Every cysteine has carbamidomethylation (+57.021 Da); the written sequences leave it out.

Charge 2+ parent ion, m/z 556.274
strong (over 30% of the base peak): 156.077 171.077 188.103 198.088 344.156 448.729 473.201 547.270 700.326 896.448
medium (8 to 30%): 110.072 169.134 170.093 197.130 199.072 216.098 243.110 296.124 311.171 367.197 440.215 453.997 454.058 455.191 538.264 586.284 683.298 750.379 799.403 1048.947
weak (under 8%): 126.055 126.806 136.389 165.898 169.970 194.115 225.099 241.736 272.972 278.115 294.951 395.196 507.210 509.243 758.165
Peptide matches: {"QSPVNIETSH": "99%"}
Modifications: none
Chemical formula: C46H74N14O18
Calculated monoisotopic mass: 1110.5306 Da
Explained intensity: 82%
Bonds covered: 8 of 9
Source protein: Carbonic anhydrase-related protein 10 (CA10, Q9NS85)
Residues: 66-75
Protein's organism: Homo sapiens
Observed mass: 1110.533 Da
Ion assignments: 110.072 imm(H), 156.077 y1, 169.134 int(PV-28), 188.103 a2, 197.130 int(PV), 198.088 b2-18, 199.072 b2-17, 216.098 b2, 225.099 y2-18, 243.110 y2, 296.124 b3-17, 311.171 int(PVN), 344.156 y3, 395.196 b4-17, 440.215 y8-17^2, 448.729 y8^2, 455.191 y4-18, 473.201 y4, 509.243 b5-17, 547.270 prec-18^2, 586.284 y5, 683.298 y6-17, 700.326 y6, 750.379 b7-18, 799.403 y7, 896.448 y8

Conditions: Source species: Homo sapiens. Fragmentation used: HCD.